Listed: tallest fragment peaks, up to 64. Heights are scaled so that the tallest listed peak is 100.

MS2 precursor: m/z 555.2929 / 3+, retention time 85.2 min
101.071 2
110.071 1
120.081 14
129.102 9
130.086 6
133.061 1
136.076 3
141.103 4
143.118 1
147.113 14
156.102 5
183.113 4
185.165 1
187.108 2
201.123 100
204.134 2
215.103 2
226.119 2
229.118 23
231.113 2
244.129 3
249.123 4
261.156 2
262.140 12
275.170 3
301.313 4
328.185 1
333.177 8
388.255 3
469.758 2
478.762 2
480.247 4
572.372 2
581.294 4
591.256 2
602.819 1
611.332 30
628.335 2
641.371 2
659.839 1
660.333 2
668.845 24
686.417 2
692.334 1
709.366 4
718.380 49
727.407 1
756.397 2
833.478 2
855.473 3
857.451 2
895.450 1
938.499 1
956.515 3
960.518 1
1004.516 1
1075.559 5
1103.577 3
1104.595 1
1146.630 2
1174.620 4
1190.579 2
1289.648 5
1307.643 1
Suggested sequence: DIVN(deam)GLRSVQTFADK (0.90)
PTMs: deamidation on N4
Precursor error: -0.5 ppm
Explained intensity: 78%
Backbone bonds with an ion: 9 of 14
Neutral mass: 1662.857 Da
Order taken from the database: D1-I2, G5-R7, S8-Q10
Peak identities:
147.113 → y1 +K
262.140 → y2 +D
333.177 → y3 +A
480.247 → y4 +F
581.294 → y5 +T
895.450 → y8 +SVQ
611.332 → y11++ +GLR
668.845 → y12++ +N(deam)
718.380 → y13++ +V
229.118 → b2 +DI
328.185 → b3 +V
129.102 → y1-H2O
130.086 → y1-NH3
244.129 → y2-H2O
1146.630 → y10-H2O
602.819 → y11-NH3++
659.839 → y12-H2O++
660.333 → y12-NH3++
938.499 → b9-NH3
201.123 → a2
187.108 → int(SV)
215.103 → int(VN(deam))
231.113 → int(TF-H2O)
249.123 → int(TF)
101.071 → Q immonium
120.081 → F immonium

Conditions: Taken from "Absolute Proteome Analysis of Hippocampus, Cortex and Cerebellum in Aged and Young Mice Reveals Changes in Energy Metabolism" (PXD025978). Material from Mus musculus was analysed. Label-free total protein approach proteomics comparing young (1 month) and aged (22 month) mouse brains. Hippocampus, frontal cortex and cerebellum from five animals per age group were analysed to assess age-related changes in energy metabolism and neurotransmission proteins. The sample: strain: C57BL/10J; extract: SDS lysate, MED FASP LysC and trypsin digest. Protease: trypsin. These are HCD spectra acquired on Q Exactive HF.